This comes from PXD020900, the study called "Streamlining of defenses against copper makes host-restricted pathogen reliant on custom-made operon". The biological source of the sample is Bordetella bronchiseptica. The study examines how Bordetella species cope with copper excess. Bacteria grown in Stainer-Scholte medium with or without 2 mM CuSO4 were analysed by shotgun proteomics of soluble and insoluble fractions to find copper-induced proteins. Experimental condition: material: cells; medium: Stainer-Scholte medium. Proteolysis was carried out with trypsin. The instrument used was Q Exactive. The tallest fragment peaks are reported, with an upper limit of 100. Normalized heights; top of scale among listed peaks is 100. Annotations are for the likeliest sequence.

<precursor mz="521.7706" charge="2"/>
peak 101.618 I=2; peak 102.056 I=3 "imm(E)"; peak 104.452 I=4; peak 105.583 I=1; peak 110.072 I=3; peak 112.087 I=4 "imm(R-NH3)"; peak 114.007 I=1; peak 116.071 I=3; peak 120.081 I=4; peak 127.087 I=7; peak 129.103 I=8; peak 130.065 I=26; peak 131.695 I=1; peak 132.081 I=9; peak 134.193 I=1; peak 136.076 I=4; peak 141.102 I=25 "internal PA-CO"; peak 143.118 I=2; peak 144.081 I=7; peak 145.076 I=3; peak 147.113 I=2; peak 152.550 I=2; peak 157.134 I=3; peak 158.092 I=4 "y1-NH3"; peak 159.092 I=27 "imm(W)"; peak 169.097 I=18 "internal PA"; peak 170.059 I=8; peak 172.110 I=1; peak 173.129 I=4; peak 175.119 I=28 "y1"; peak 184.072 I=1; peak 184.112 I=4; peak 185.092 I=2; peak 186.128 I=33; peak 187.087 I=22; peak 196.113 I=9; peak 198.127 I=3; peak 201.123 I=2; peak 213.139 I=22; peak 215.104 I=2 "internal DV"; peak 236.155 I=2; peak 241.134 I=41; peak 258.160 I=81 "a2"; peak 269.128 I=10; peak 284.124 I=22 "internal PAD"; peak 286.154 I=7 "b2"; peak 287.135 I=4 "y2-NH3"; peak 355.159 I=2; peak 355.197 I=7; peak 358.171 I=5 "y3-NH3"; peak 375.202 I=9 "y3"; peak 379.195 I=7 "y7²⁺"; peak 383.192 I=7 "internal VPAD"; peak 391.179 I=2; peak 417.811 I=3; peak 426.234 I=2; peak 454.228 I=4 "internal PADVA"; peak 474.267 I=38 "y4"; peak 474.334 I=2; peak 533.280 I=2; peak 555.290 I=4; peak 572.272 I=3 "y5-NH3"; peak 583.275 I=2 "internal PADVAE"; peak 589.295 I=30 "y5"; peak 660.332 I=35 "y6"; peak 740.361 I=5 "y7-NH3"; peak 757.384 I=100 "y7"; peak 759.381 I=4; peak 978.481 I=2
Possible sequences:
* WVPADVAER, 99%
Modifications: none
Monoisotopic mass: 1041.5243 Da
Mass error: +2.2 ppm
Intensity explained: 62%
Source protein: ABC transporter, quaternary amine uptake transporter family, substrate-binding protein (L490_3215, A0ABR4R9R4)
Location: 320-328
Organism: Bordetella bronchiseptica
Measured neutral mass: 1041.527 Da